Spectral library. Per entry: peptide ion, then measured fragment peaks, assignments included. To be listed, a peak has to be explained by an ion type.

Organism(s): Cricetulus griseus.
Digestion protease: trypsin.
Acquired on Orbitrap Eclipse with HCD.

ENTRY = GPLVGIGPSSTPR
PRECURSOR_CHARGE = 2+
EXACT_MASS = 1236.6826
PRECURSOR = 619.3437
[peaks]
155.0810/33 "b2"
175.1188/25 "y1"
240.1693/11 "a3"
268.1656/38 "b3"
272.1697/7 "y2"
339.2389/24 "a4"
367.2301/16 "b4"
424.2498/8 "b5"
610.3323/54 "precursor-H2O^2"
644.3314/31 "y6"
701.3538/61 "y7"
814.4402/15 "y8"
871.4620/100 "y9"
970.5276/30 "y10"
1083.6122/8 "y11"
Assignment confidence: confident, 99%

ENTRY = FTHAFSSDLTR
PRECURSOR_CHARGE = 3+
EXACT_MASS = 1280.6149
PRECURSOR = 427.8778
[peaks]
175.1184/49 "y1"
209.1033/14 "int. HA"
221.1284/14 "a2"
239.1145/16 "int. TH"
259.1405/21 "y2-NH3"
276.1664/74 "y2"
310.1529/22 "int. THA"
368.1700/10 "b3-H2O"
386.1815/25 "b3"
389.2500/100 "y3"
457.2210/32 "b4"
504.2782/81 "y4"
576.2940/11 "a5"
591.3113/44 "y5"
604.2816/18 "b5"
678.3367/17 "y6"
Assignment confidence: confident, 99%

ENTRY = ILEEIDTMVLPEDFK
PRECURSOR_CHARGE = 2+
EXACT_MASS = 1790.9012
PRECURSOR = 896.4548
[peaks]
199.1797/38 "a2"
215.1388/17 "int. LE-CO"
227.1013/9 "int. PE"
227.1751/27 "b2"
243.1344/19 "int. LE"
259.0914/17 "int. EE"
294.1834/10 "y2"
356.2187/17 "b3"
372.1753/21 "int. LEE"
485.2589/30 "b4"
617.2949/11 "y5-H2O"
635.3004/100 "y5"
748.3830/40 "y6"
847.4489/31 "y7"
978.5003/20 "y8"
1079.5366/26 "y9"
1194.5565/44 "y10"
1307.6448/27 "y11"
1565.7351/16 "y13"
Assignment confidence: confident, 99%

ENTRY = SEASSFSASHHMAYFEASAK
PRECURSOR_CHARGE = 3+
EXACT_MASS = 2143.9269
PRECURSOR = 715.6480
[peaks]
159.0763/4 "int. AS"
183.0761/6 "int. EA-H2O"
189.0866/70 "a2"
201.0856/5 "int. EA"
201.1223/4 "y2-NH3"
217.0812/100 "b2"
218.1489/7 "y2"
288.1186/28 "b3"
305.1812/11 "y3"
357.1392/4 "b4-H2O"
375.1513/7 "b4"
376.2216/18 "y4"
619.9421/5 "y17^3"
646.3016/11 "y11^2"
652.3185/8 "y6"
689.8148/9 "y12^2"
725.3307/12 "y13^2"
768.8476/24 "y14^2"
815.3951/6 "y7"
842.3789/29 "y15^2"
877.3901/6 "y16-NH3^2"
885.8923/35 "y16^2"
929.4130/47 "y17^2"
955.9246/12 "y18-H2O^2"
964.9338/75 "y18^2"
1017.4735/13 "y9"
1020.9412/7 "y19-NH3^2"
1154.5272/21 "y10"
Assignment confidence: confident, 99%